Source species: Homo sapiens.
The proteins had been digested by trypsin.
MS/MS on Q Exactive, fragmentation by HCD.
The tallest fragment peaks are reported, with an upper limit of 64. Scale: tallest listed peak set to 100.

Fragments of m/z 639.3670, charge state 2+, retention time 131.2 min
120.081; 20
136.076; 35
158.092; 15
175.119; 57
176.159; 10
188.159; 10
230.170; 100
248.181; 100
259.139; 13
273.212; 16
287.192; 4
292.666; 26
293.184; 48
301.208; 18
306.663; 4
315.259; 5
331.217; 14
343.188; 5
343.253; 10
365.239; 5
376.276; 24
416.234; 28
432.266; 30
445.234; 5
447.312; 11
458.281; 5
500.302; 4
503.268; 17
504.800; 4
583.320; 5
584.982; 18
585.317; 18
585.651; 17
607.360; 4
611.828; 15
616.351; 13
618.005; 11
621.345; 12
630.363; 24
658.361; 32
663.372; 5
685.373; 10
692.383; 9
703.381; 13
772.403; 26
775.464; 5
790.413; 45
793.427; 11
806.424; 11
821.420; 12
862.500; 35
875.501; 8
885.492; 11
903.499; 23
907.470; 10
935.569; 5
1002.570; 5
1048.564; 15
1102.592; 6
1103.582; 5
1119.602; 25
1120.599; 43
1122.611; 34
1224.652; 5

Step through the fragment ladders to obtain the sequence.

At charge 2+, a precursor m/z of 639.3670 gives a neutral mass of 1276.719 Da.

y series (read from the C-terminus; start 19.018, water plus a proton):
y1 175.119: +156.101 = R
y(n) 775.464: +600.345 = an unresolved gap
y(n) 862.500: +87.036 = S
Mass difference, last y ion to MH+: 415.23 = a mass that would fit W, or A + D, or E + G, after taking off the terminal +229.16

The b series is read from the N-terminus and starts from a proton (1.007):
b1 301.208: +300.201 = A with the terminal +229.16
b2 416.234: +115.026 = D
b3 503.268: +87.034 = S
b4 616.351: +113.083 = L/I
b5 703.381: +87.030 = S
b6 790.413: +87.032 = S
b7 903.499: +113.086 = L/I
b8 1002.570: +99.071 = V
Final b -> MH+ less water: 257.15 = a mass that would fit R + T

Given the precursor mass, the b ion at 1002.570 and the y ion at 175.119 break bonds that are 101.04 apart: T

Record: peptide [TMT6plex]-ADSLSSLVTR, matched; mass 1276.719 Da, calculated. The steps do not tell L from I, so the letters chosen there are not shown by the ladders.

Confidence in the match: 99%
Fragment assignments: 158.092 is y_1-NH3+ | 175.119 is y_1+ | 230.170 is cleaved tag | 259.139 is y_2-NH3+ | 273.212 is a_1+ | 301.208 is b_1+ | 416.234 is b_2+ | 503.268 is b_3+ | 616.351 is b_4+ | 630.363 is prec-H2O++ | 685.373 is b_5-H2O+ | 703.381 is b_5+ | 772.403 is b_6-H2O+ | 775.464 is y_7+ | 790.413 is b_6+ | 862.500 is y_8+ | 875.501 is a_7+ | 885.492 is b_7-H2O+ | 903.499 is b_7+ | 1002.570 is b_8+